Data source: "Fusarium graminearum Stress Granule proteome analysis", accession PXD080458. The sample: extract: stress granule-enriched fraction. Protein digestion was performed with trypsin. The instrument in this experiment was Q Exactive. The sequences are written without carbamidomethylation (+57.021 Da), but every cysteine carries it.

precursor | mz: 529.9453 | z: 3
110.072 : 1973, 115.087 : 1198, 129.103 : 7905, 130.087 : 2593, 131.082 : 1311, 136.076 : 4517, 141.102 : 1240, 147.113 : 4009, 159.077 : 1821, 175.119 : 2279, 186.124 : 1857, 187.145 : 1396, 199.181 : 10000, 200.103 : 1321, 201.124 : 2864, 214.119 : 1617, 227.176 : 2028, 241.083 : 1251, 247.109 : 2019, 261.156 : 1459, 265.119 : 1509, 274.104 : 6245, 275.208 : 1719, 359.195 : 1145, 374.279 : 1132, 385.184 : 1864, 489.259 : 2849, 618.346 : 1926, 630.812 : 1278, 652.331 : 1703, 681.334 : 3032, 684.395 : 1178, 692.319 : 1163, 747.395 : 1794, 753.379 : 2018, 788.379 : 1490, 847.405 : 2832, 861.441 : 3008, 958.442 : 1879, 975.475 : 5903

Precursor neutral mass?
A neutral mass of 1586.814 Da follows from (m/z − 1.00728) × 3.

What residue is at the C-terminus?
K, lysine.

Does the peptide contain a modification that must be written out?
No, none to report.

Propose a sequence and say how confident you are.
IITGDINNEEDVKK
ID confidence: almost certain

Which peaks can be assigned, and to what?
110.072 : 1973 ?, 115.087 : 1198 ?, 129.103 : 7905 y_1-H2O, 130.087 : 2593 y_1-NH3, 131.082 : 1311 int TG-CO, 136.076 : 4517 ?, 141.102 : 1240 ?, 147.113 : 4009 y_1, 159.077 : 1821 int TG, 175.119 : 2279 ?, 186.124 : 1857 ?, 187.145 : 1396 ?, 199.181 : 10000 a_2, 200.103 : 1321 ?, 201.124 : 2864 ?, 214.119 : 1617 ?, 227.176 : 2028 b_2, 241.083 : 1251 ?, 247.109 : 2019 ?, 261.156 : 1459 ?, 265.119 : 1509 ?, 274.104 : 6245 int TGD, 275.208 : 1719 y_2, 359.195 : 1145 ?, 374.279 : 1132 y_3, 385.184 : 1864 ?, 489.259 : 2849 ?, 618.346 : 1926 y_5, 630.812 : 1278 y_11++, 652.331 : 1703 ?, 681.334 : 3032 y_12++, 684.395 : 1178 ?, 692.319 : 1163 ?, 747.395 : 1794 y_6, 753.379 : 2018 ?, 788.379 : 1490 ?, 847.405 : 2832 ?, 861.441 : 3008 y_7, 958.442 : 1879 y_8-NH3, 975.475 : 5903 y_8

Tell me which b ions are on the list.
b2.